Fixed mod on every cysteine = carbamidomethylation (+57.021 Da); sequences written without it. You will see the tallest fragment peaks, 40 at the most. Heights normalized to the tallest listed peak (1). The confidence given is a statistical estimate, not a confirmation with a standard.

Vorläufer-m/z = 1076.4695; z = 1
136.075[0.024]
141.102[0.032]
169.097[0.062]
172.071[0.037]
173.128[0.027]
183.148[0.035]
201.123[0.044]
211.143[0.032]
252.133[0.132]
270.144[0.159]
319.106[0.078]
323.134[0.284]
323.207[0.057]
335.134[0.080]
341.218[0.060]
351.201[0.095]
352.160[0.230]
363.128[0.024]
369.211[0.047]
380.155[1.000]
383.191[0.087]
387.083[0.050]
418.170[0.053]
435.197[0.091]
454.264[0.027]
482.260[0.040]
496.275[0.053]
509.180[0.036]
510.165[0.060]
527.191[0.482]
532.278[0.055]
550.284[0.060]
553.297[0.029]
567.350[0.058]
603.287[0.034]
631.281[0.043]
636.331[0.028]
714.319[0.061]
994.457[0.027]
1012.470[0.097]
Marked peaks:
* 550.284 = y5+
* 323.134 = b3+
* 380.155 = b4+
* 527.191 = b5+
* 532.278 = y5-H2O+
* 509.180 = b5-H2O+
* 510.165 = b5-NH3+
* 631.281 = b7-CH4SO+
* 352.160 = a4+
* 1012.470 = precursor-CH4SO+
* 141.102 = int(PA-CO)
* 169.097 = int(PA)
* 172.071 = int(NG)
* 173.128 = int(TV-CO)
* 201.123 = int(TV)
* 252.133 = int(PAT-H2O)
* 270.144 = int(PAT)
* 319.106 = int(NGM[+15.9949])
* 369.211 = int(PATV)
* 136.075 = immonium Y
Candidate sequences:
1. [-17.0265]-QPNGM[+15.9949]PATVY [probable]
PTMs: cyclisation to pyroglutamate on the N-terminus and oxidation on M5
Molecular formula: C47H69N11O16S
Calculated monoisotopic mass: 1075.4644 Da
Mass error: -2.1 ppm
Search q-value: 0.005
Protein: Myelin-associated neurite-outgrowth inhibitor (FAM168B, A1KXE4)
Protein positions: 123-132
Residues whose order the peaks leave open: Q1-N3, P6-Y10

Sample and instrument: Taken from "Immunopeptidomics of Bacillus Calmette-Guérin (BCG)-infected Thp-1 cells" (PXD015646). Recorded for this sample: organism: Homo sapiens infected with Mycobacterium bovis BCG; strain: THP-1; material: macrophage-like cells (PMA-differentiated); treatment: infection with BCG-GFP; extract: HLA class I-bound peptides (W6/32 immunoprecipitation); fraction: pooled odd HPLC fractions. Take into account that no protease digestion was applied to these peptides. The instrument in this experiment was Orbitrap Fusion Lumos.